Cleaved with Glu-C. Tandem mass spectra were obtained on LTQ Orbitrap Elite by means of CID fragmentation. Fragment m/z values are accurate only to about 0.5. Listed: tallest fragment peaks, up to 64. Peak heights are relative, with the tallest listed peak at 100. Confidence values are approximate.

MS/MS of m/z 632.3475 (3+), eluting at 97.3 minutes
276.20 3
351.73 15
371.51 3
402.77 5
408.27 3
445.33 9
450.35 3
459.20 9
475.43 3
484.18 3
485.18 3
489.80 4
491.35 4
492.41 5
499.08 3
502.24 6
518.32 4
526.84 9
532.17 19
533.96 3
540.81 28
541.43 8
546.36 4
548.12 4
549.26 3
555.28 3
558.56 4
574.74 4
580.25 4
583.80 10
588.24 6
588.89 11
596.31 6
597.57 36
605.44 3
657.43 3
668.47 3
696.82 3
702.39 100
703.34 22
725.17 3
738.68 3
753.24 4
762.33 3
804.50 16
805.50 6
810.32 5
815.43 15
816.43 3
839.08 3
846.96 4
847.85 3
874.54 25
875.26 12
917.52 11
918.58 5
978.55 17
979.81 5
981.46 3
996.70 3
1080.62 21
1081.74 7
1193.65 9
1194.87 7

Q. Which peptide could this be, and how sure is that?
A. SRIVSNFLYIPLTDKE
How sure: 99%
Other candidates: nothing close

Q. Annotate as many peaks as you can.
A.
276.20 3 y2
351.73 15 y6^2
371.51 3 ?
402.77 5 b7^2
408.27 3 y7^2
445.33 9 ?
450.35 3 ?
459.20 9 b8^2
475.43 3 ?
484.18 3 ?
485.18 3 ?
489.80 4 y8^2
491.35 4 ?
492.41 5 ?
499.08 3 ?
502.24 6 ?
518.32 4 ?
526.84 9 ?
532.17 19 ?
533.96 3 ?
540.81 28 b9^2
541.43 8 ?
546.36 4 y9^2
548.12 4 ?
549.26 3 ?
555.28 3 ?
558.56 4 ?
574.74 4 ?
580.25 4 ?
583.80 10 ?
588.24 6 ?
588.89 11 ?
596.31 6 ?
597.57 36 b10^2
605.44 3 y5
657.43 3 b6
668.47 3 ?
696.82 3 ?
702.39 100 y6
703.34 22 y6 13C
725.17 3 ?
738.68 3 ?
753.24 4 ?
762.33 3 ?
804.50 16 b7
805.50 6 b7 13C
810.32 5 ?
815.43 15 y7
816.43 3 y7 13C
839.08 3 ?
846.96 4 ?
847.85 3 ?
874.54 25 b15^2
875.26 12 ?
917.52 11 b8
918.58 5 b8 13C
978.55 17 y8
979.81 5 ?
981.46 3 ?
996.70 3 ?
1080.62 21 b9
1081.74 7 b9 13C
1193.65 9 b10
1194.87 7 ?